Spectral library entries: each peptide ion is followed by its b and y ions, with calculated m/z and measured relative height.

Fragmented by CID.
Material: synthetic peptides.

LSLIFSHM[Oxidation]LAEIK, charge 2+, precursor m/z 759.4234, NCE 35
260.197 146 y(2)
314.207 154 b(3)
389.239 125 y(3)
427.292 92 b(4)
429.231 28 y(7)²⁺
460.277 145 y(4)
473.247 114 b(8)²⁺
529.789 75 b(9)²⁺
546.281 211 y(9)²⁺
565.307 108 b(10)²⁺
573.361 314 y(5)
574.360 215 b(5)
602.823 235 y(10)²⁺
659.365 396 y(11)²⁺
661.392 61 b(6)
686.371 275 b(12)²⁺
702.881 170 y(12)²⁺
720.396 165 y(6)
798.451 109 b(7)
857.455 273 y(7)
944.487 700 y(8)
945.486 451 b(8)
1058.570 208 b(9)
1091.555 999 y(9)
1129.607 204 b(10)
1204.639 120 y(10)
1258.650 582 b(11)
1317.724 16 y(11)
1371.734 199 b(12)

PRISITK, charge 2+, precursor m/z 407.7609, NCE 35
147.113 318 y(1)
227.642 12 b(4)²⁺
248.160 312 y(2)
254.161 123 b(2)
281.184 1 y(5)²⁺
284.184 16 b(5)²⁺
334.708 83 b(6)²⁺
359.235 47 y(6)²⁺
361.245 39 y(3)
367.245 32 b(3)
448.277 28 y(4)
454.277 129 b(4)
561.361 122 y(5)
567.361 890 b(5)
668.409 999 b(6)
717.462 8 y(6)

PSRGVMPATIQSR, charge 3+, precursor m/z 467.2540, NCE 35
171.100 8 b(3)²⁺
175.119 52 y(1)
185.092 20 b(2)
195.608 21 y(3)²⁺
249.145 38 b(5)²⁺
252.150 56 y(4)²⁺
262.151 106 y(2)
302.674 118 y(5)²⁺
314.665 459 b(6)²⁺
338.193 101 y(6)²⁺
341.193 48 b(3)
363.192 308 b(7)²⁺
386.719 921 y(7)²⁺
390.210 541 y(3)
398.710 616 b(8)²⁺
449.234 559 b(9)²⁺
452.239 194 y(8)²⁺
497.283 354 b(5)
503.294 311 y(4)
505.776 105 b(10)²⁺
530.284 29 y(10)²⁺
569.805 147 b(11)²⁺
604.341 624 y(5)
608.335 61 y(11)²⁺
613.322 33 b(12)²⁺
628.324 999 b(6)
651.851 49 y(12)²⁺
675.378 208 y(6)
725.376 5 b(7)
772.431 344 y(7)
796.413 128 b(8)
897.461 42 b(9)
903.472 9 y(8)
1010.545 5 b(10)

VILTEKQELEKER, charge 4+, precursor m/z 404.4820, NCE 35
175.119 3 y(1)
213.160 45 b(2)
216.632 1 y(3)²⁺
225.466 1 y(5)³⁺
281.153 1 y(4)²⁺
304.162 2 y(2)
311.166 1 y(7)³⁺
326.244 2 b(3)
337.695 10 y(5)²⁺
342.718 1 b(6)²⁺
353.865 2 y(8)³⁺
396.879 3 y(9)³⁺
427.292 1 b(4)
430.561 34 y(10)³⁺
432.257 2 y(3)
466.246 4 y(7)²⁺
468.256 999 y(11)³⁺
471.269 2 b(8)²⁺
505.951 371 y(12)³⁺
527.811 1 b(9)²⁺
530.293 5 y(8)²⁺
556.334 1 b(5)
561.299 3 y(4)
592.332 1 b(10)²⁺
594.815 15 y(9)²⁺
645.338 29 y(10)²⁺
656.380 1 b(11)²⁺
674.383 1 y(5)
684.429 1 b(6)
701.880 1 y(11)²⁺
803.426 1 y(6)
931.484 1 y(7)
941.530 1 b(8)

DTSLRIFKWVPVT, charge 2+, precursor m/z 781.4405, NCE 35
219.134 1 y(2)
304.114 1 b(3)
316.187 230 y(3)
365.218 1 y(6)²⁺
415.255 58 y(4)
417.198 2 b(4)
417.229 2 b(7)²⁺
481.277 6 b(8)²⁺
495.295 1 y(8)²⁺
573.299 42 b(5)
573.345 42 y(9)²⁺
574.317 47 b(9)²⁺
601.334 39 y(5)
623.851 98 b(10)²⁺
629.887 8 y(10)²⁺
672.377 93 b(11)²⁺
673.403 25 y(11)²⁺
686.383 44 b(6)
721.911 264 b(12)²⁺
723.927 276 y(12)²⁺
729.429 29 y(6)
833.452 189 b(7)
876.498 10 y(7)
961.547 155 b(8)
989.582 9 y(8)
1145.683 4 y(9)
1147.626 116 b(9)
1246.694 999 b(10)
1258.767 1 y(10)
1343.747 1 b(11)
1345.799 2 y(11)
1442.815 1 b(12)

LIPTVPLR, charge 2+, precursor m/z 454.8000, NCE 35
175.119 1 y(1)
227.175 77 b(2)
288.203 1 y(2)
324.228 1 b(3)
341.716 999 y(6)²⁺
385.256 7 y(3)
398.258 1 y(7)²⁺
425.276 1 b(4)
484.324 3 y(4)
524.344 5 b(5)
585.372 3 y(5)
682.425 245 y(6)
734.481 1 b(7)

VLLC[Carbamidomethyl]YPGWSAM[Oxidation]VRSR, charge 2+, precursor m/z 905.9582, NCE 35
262.151 70 y(2)
326.244 203 b(3)
411.716 111 y(7)²⁺
418.252 198 y(3)
486.274 253 b(4)
504.756 190 y(8)²⁺
517.320 393 y(4)
533.267 104 y(9)²⁺
581.793 335 y(10)²⁺
649.338 699 b(5)
663.325 713 y(11)²⁺
664.356 140 y(5)
735.393 627 y(6)
743.340 523 y(12)²⁺
746.391 367 b(6)
775.386 820 b(13)²⁺
799.882 862 y(13)²⁺
803.412 321 b(7)
822.425 344 y(7)
856.424 999 y(14)²⁺
989.491 290 b(8)
1008.504 184 y(8)
1076.523 113 b(9)
1147.560 92 b(10)
1162.579 668 y(10)
1294.596 29 b(11)
1325.642 119 y(11)
1393.664 131 b(12)
1485.673 405 y(12)
1549.765 167 b(13)
1598.757 27 y(13)
1636.797 370 b(14)
1711.841 11 y(14)

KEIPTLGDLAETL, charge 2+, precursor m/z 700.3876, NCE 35
233.150 134 y(2)
258.145 44 b(2)
362.192 44 y(3)
370.221 6 b(7)²⁺
371.229 541 b(3)
433.229 28 y(4)
468.282 18 b(4)
484.277 22 b(9)²⁺
519.795 7 b(10)²⁺
546.313 63 y(5)
569.329 169 b(5)
584.316 77 b(11)²⁺
634.840 778 b(12)²⁺
661.340 32 y(6)
682.413 509 b(6)
718.362 113 y(7)
739.435 62 b(7)
831.446 107 y(8)
854.462 108 b(8)
932.494 28 y(9)
967.546 190 b(9)
1029.546 999 y(10)
1038.583 227 b(10)
1142.630 26 y(11)
1167.626 471 b(11)
1268.673 31 b(12)
1271.673 2 y(12)

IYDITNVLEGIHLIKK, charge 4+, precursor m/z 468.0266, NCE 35
147.113 9 y(1)
167.797 1 y(4)³⁺
213.483 1 y(5)³⁺
251.178 2 y(6)³⁺
251.192 2 y(4)²⁺
270.185 1 y(7)³⁺
275.208 8 y(2)
277.155 42 b(2)
313.199 6 y(8)³⁺
319.721 16 y(5)²⁺
350.894 152 y(9)³⁺
376.263 16 y(6)²⁺
383.917 70 y(10)³⁺
392.182 22 b(3)
404.774 186 y(7)²⁺
421.931 105 y(11)³⁺
455.614 24 y(12)³⁺
493.308 18 y(13)³⁺
501.376 14 y(4)
505.266 62 b(4)
525.837 999 y(9)²⁺
531.651 104 y(14)³⁺
574.998 8 b(15)³⁺
575.371 190 y(10)²⁺
586.005 54 y(15)³⁺
606.313 20 b(5)
632.393 183 y(11)²⁺
638.435 10 y(5)
682.917 38 y(12)²⁺
684.862 2 b(12)²⁺
720.356 293 b(6)
739.459 2 y(13)²⁺
751.519 1 y(6)
819.425 101 b(7)
932.509 7 b(8)

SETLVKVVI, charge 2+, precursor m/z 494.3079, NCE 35
217.082 239 b(2)
231.170 168 y(2)
279.205 1 y(5)²⁺
318.130 129 b(3)
330.239 47 y(3)
379.226 51 b(7)²⁺
386.271 97 y(7)²⁺
428.761 415 b(8)²⁺
431.214 119 b(4)
450.792 8 y(8)²⁺
458.334 282 y(4)
530.282 244 b(5)
557.402 361 y(5)
658.377 63 b(6)
670.486 180 y(6)
757.445 489 b(7)
771.534 535 y(7)
856.514 999 b(8)

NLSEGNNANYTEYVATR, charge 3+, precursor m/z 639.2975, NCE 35
223.640 3 y(4)²⁺
228.134 126 b(2)
276.167 11 y(2)
305.171 16 y(5)²⁺
315.166 19 b(3)
347.204 60 y(3)
369.693 7 y(6)²⁺
420.217 19 y(7)²⁺
444.209 22 b(4)
446.272 79 y(4)
501.748 28 y(8)²⁺
558.770 38 y(9)²⁺
609.336 151 y(5)
615.273 40 b(6)
651.310 10 y(11)²⁺
708.331 19 y(12)²⁺
729.316 37 b(7)
736.842 91 y(13)²⁺
738.378 75 y(6)
800.353 50 b(8)
801.363 134 y(14)²⁺
839.426 104 y(7)
844.879 999 y(15)²⁺
901.421 30 y(16)²⁺
914.396 50 b(9)
1002.489 37 y(8)
1077.460 47 b(10)
1116.532 30 y(9)
1178.507 7 b(11)
1301.612 1 y(11)
1307.550 32 b(12)

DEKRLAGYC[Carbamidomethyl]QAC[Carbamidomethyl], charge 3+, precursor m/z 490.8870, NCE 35
179.048 999 y(1)
187.090 10 b(3)²⁺
245.077 41 b(2)
250.086 296 y(2)
265.140 2 b(4)²⁺
321.682 7 b(5)²⁺
357.201 20 b(6)²⁺
373.172 6 b(3)
378.144 90 y(3)
385.711 12 b(7)²⁺
467.243 101 b(8)²⁺
529.273 16 b(4)
538.175 58 y(4)
547.258 158 b(9)²⁺
549.745 22 y(9)²⁺
611.288 878 b(10)²⁺
613.792 100 y(10)²⁺
678.313 11 y(11)²⁺
701.238 6 y(5)
713.394 11 b(6)
758.260 6 y(6)
770.416 4 b(7)
829.297 2 y(7)
933.479 9 b(8)
942.381 1 y(8)
1093.510 1 b(9)